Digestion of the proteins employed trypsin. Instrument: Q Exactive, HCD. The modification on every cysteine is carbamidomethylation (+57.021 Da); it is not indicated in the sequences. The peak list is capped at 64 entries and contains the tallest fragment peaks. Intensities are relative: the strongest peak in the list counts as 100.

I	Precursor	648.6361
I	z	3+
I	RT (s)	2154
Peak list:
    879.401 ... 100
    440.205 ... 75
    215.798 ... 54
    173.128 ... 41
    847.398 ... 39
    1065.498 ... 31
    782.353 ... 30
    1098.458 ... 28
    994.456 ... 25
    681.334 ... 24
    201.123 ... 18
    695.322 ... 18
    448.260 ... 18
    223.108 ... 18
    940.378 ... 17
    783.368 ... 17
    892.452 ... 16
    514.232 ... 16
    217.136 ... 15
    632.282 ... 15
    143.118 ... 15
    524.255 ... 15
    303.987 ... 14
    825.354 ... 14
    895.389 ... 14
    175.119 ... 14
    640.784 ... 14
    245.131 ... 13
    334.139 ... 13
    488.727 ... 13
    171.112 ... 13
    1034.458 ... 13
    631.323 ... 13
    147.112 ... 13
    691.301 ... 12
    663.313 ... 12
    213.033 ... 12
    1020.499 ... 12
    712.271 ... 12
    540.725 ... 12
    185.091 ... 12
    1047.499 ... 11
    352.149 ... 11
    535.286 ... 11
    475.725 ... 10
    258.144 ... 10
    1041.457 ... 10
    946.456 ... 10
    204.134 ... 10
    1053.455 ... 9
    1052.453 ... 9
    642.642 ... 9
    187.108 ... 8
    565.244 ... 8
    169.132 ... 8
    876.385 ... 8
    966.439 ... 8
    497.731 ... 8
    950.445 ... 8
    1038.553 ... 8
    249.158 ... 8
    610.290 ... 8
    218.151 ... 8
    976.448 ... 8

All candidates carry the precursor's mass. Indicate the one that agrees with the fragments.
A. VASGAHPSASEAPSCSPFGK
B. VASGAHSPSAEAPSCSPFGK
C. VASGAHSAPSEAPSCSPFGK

Answer: C

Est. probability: 99%
Peak assignments: 143.118 [a2] | 147.112 [y1] | 171.112 [b2] | 185.091 [int PS] | 187.108 [y2-NH3] | 204.134 [y2] | 258.144 [b3] | 440.205 [y8²⁺] | 448.260 [y4] | 475.725 [y9²⁺] | 488.727 [b11-H2O²⁺] | 497.731 [b11²⁺] | 524.255 [b12-H2O²⁺] | 535.286 [y5] | 610.290 [b7] | 632.282 [y12²⁺] | 642.642 [prec-H2O³⁺] | 663.313 [b8-H2O] | 681.334 [b8] | 695.322 [y6] | 782.353 [y7] | 847.398 [b10-H2O] | 879.401 [y8] | 950.445 [y9] | 976.448 [b11-H2O] | 994.456 [b11] | 1047.499 [b12-H2O] | 1065.498 [b12]